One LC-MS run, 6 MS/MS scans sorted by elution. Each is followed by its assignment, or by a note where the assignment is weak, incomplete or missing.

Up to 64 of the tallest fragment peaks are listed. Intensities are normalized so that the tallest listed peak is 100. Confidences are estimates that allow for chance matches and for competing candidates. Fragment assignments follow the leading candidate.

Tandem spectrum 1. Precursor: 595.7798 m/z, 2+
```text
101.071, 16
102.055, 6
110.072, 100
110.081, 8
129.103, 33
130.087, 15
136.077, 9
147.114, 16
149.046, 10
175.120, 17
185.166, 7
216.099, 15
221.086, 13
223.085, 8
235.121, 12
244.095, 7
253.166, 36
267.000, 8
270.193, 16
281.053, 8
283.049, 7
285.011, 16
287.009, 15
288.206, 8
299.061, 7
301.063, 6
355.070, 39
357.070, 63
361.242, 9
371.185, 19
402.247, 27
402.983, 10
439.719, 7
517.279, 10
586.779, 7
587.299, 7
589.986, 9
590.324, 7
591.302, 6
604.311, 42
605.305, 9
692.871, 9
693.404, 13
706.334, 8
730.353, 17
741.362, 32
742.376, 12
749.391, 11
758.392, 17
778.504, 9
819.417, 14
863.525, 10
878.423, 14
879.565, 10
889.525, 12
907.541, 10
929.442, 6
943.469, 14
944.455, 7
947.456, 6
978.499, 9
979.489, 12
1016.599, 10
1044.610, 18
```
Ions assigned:
101.071	Q immonium
102.055	E immonium
129.103	y1-H2O
130.087	y1-NH3
147.114	y1
216.099	a2
244.095	b2
586.779	prec-H2O++
591.302	y5
706.334	y6
819.417	y7
Candidate: NEQLDSEVEK
P(correct): 0.75
Not ruled out: none
Observed mass: 1189.545 Da

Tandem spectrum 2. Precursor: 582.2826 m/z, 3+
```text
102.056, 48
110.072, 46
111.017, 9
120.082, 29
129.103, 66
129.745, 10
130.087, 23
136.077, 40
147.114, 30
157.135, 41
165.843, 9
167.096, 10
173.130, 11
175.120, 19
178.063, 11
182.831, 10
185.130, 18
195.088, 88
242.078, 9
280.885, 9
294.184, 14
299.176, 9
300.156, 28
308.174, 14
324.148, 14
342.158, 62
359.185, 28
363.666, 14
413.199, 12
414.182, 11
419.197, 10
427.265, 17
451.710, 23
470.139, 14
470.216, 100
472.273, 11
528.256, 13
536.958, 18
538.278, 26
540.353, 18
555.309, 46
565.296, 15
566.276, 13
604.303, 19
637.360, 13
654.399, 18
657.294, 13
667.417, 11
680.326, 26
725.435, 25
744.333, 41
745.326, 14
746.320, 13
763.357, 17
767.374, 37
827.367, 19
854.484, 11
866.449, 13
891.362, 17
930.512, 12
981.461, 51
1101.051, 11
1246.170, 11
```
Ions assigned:
102.056	E immonium
120.082	F immonium
129.103	y1-H2O
130.087	y1-NH3
147.114	y1
294.184	y2
299.176	internal-LNA
363.666	y6-H2O++
427.265	b4
528.256	y4
540.353	b5
637.360	b6-NH3
654.399	b6
657.294	y5
680.326	y6-CH4SO
725.435	b7
744.333	y6
827.367	y7-CH4SO
854.484	b8
891.362	y7
Candidate: KLNALNAEM[Oxidation]SESM[Oxidation]FK
P(correct): 0.99
Not ruled out: none
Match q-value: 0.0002 | Organism: Saccharomyces cerevisiae | Observed mass: 1743.826 Da

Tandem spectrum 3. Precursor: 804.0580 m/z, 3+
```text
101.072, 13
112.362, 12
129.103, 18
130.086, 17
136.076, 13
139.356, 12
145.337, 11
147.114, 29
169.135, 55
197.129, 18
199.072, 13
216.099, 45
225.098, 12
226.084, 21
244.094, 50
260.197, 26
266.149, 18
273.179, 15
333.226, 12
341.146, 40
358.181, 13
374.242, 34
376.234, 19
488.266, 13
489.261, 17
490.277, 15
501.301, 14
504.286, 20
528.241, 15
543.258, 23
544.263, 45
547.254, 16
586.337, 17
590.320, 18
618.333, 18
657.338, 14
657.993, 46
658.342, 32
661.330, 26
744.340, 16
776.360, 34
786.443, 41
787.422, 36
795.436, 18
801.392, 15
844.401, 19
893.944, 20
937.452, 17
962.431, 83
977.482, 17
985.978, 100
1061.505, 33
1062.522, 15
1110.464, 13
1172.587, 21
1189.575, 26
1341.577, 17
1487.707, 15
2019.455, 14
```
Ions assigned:
129.103	y1-H2O
130.086	y1-NH3
147.114	y1
216.099	a2
226.084	b2-H2O
244.094	b2
341.146	b3
528.241	y10-NH3++
744.340	y14++
844.401	y16++
893.944	y17++
937.452	y18++
985.978	y19++
Candidate: NEPVPSVSISNDVNTHNEGSSVK
P(correct): 0.90
Not ruled out: none
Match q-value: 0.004 | Organism: Saccharomyces cerevisiae | Observed mass: 2409.152 Da

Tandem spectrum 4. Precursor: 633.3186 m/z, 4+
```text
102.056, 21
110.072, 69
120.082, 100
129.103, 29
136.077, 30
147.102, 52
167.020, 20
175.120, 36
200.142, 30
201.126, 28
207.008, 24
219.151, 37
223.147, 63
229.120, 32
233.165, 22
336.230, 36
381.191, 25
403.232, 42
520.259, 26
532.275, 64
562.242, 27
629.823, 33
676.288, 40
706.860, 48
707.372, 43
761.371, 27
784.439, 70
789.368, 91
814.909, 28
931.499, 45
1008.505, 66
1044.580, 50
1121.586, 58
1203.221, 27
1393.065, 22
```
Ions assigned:
102.056	E immonium
110.072	H immonium
120.082	F immonium
136.077	Y immonium
175.120	y1
201.126	internal-ID-CO
229.120	internal-ID
403.232	y3
532.275	y4
562.242	b4
629.823	y10++
676.288	b5
706.860	y12++
761.371	a6
789.368	b6
814.909	y14++
1008.505	y8
1121.586	y9
Candidate: NYHFNLIDTPGHIDFTIEVER
P(correct): 0.99
Not ruled out: none
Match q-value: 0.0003 | Organism: Saccharomyces cerevisiae | Observed mass: 2529.245 Da

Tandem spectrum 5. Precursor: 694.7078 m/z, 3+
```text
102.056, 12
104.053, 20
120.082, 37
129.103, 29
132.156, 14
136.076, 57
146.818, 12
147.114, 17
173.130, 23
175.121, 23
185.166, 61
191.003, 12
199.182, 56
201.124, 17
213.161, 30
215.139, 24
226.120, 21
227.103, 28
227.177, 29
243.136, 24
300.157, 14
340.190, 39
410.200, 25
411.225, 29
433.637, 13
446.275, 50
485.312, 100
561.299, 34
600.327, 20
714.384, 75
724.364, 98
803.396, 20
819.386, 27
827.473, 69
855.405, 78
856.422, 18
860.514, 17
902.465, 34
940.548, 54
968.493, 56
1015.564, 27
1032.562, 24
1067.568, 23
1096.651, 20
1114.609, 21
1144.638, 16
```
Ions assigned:
104.053	M immonium
136.076	Y immonium
175.121	y1
185.166	a2
213.161	b2
446.275	y4
561.299	y5
724.364	y6
855.405	y7
902.465	b8
968.493	y8
1015.564	b9
1067.568	y9
1114.609	b10
Candidate: LVSIDKDMLVLMYDGTLR
P(correct): 0.99
Not ruled out: none
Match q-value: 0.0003 | Organism: Saccharomyces cerevisiae | Observed mass: 2081.102 Da
Likely interfering peptide: ILPEIASTYGVLLNDPQLK/3 at m/z 695.40, with y1 147.114, b2 227.177, y4 485.312, y6 714.384, y8 940.548, b11 1144.638

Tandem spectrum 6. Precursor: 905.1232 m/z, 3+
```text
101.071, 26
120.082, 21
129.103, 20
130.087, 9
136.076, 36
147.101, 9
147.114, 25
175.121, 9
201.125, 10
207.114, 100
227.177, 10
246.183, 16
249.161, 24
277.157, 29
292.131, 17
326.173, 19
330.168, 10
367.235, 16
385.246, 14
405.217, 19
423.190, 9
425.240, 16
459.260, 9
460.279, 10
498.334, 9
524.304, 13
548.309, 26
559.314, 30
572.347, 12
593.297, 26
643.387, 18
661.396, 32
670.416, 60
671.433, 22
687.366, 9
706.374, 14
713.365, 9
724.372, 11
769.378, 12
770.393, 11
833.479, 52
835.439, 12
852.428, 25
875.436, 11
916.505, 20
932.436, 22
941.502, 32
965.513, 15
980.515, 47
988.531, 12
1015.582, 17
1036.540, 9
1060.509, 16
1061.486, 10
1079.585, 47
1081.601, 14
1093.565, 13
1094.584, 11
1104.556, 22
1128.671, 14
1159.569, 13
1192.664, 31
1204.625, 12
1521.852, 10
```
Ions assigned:
101.071	a2
136.076	Y immonium
175.121	y1
713.365	b7
769.378	y7
932.436	y8
1060.509	y9
1159.569	y10
Candidate: AGDWVAISGAAGGLGSLAVQYATAMGYR
P(correct): 0.60
Not ruled out: none
Observed mass: 2712.348 Da

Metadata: The sample derives from Saccharomyces cerevisiae. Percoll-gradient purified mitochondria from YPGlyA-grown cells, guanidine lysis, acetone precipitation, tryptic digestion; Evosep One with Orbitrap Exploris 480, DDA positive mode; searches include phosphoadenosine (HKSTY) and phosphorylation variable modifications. Sample conditions: material: mitochondria; genotype: fmp40 deletion; method: Orbitrap Exploris 480, DDA positive mode. The sample was digested using trypsin. Fragmentation by HCD.